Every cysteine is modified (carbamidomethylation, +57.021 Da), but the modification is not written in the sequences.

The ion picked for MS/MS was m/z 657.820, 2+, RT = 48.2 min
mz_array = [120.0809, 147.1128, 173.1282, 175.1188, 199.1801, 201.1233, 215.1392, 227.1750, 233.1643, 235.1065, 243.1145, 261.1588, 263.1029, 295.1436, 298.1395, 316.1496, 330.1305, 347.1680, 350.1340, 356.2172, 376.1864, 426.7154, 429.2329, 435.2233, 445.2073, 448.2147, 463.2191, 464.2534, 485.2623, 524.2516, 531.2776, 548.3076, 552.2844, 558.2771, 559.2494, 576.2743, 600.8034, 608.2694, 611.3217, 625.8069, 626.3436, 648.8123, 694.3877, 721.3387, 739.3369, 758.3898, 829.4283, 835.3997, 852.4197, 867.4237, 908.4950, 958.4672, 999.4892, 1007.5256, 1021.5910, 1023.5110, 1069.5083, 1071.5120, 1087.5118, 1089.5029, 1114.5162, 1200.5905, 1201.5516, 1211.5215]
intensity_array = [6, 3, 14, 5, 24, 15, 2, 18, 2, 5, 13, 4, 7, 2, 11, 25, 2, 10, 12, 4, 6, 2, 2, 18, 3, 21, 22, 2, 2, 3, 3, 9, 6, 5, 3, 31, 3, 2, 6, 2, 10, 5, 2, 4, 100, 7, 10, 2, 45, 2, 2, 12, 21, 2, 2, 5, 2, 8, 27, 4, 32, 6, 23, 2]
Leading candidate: LSDFLYQTGDR, 0.99
Matched intensity: 68%
Order taken from the database: G9-D10
Interpreted peaks:
739.3369 → y6+
852.4197 → y7+
1114.5162 → y9+
576.2743 → y5+
316.1496 → b3+
1201.5516 → y10+
463.2191 → b4+
999.4892 → y8+
448.2147 → y4+
435.2233 → a4+
201.1233 → b2+
173.1282 → a2+
350.1340 → int SDF
298.1395 → b3-H2O+
347.1680 → y3+
263.1029 → int DF
552.2844 → int FLYQ
120.0809 → imm F
376.1864 → int DFL
648.8123 → precursor-H2O++
175.1188 → y1+
235.1065 → int DF-CO
261.1588 → int FL
445.2073 → b4-H2O+
559.2494 → y5-NH3+
233.1643 → int FL-CO
426.7154 → y7++
835.3997 → y7-NH3+
867.4237 → b7+

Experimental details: The sample: run type: standard. Method used for fragmentation: HCD. Material: synthetic peptides.